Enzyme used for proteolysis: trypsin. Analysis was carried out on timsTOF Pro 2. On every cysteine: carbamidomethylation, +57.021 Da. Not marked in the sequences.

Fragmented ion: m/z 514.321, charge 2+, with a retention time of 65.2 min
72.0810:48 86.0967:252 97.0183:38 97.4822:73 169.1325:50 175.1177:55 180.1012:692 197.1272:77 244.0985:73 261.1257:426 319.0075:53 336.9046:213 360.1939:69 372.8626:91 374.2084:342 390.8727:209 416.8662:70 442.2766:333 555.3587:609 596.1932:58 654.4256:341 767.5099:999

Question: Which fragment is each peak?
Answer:
175.1177,y1 +R
442.2766,y4 +GPL
555.3587,y5 +L
654.4256,y6 +V
767.5099,y7 +L
261.1257,b2 +LM[+15.9949]
374.2084,b3 +L
197.1272,b2-CH4SO
360.1939,int M[+15.9949]LV
72.0810,imm V
86.0967,imm L/I

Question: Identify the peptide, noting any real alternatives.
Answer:
* LM[+15.9949]LVLGPLR, 99%